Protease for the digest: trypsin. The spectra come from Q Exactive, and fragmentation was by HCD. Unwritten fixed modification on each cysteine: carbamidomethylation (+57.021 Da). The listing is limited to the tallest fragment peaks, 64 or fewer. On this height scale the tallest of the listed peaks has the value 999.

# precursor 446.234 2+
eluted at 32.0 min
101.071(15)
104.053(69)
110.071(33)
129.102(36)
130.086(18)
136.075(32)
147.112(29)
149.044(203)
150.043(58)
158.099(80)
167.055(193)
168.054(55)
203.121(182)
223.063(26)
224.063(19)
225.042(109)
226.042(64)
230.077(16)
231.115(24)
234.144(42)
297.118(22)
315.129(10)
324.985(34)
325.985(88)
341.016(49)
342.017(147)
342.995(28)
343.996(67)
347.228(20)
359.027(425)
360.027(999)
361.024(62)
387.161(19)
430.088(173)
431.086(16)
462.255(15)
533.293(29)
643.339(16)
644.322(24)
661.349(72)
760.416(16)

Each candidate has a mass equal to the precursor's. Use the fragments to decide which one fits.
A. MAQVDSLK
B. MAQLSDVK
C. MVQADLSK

C: MVQADLSK. b and y ions with a match: 4 for A, 2 for B and 8 for C.

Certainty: 0.99
Peak annotations:
147.112 y1
234.144 y2
347.228 y3
462.255 y4
533.293 y5
661.349 y6
760.416 y7
231.115 b2
129.102 y1-H2O
130.086 y1-NH3
643.339 y6-H2O
644.322 y6-NH3
203.121 a2
101.071 immonium Q
104.053 immonium M